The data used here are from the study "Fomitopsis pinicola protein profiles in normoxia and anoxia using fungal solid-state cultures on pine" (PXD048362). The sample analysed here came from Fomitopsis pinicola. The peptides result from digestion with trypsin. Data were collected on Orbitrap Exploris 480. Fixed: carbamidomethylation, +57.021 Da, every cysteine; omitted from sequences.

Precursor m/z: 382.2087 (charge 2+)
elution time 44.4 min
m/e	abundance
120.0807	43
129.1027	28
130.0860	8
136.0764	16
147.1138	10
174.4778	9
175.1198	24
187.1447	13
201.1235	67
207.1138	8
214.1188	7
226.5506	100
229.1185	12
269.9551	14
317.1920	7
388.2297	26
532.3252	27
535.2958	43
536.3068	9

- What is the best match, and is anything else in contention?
  1. DLFAAAR [high, 95%]

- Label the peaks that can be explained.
  175.12 is y1, 317.19 is y3, 388.23 is y4, 535.30 is y5, 229.12 is b2, 201.12 is a2, 214.12 is internal-AAA, 120.08 is immonium F

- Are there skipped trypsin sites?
  None were missed.

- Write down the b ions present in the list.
  b2.

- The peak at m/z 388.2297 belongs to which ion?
  Ion: y4. m/z: 388.2297. Corresponds to the last 4 residues (AAAR), charge 1+.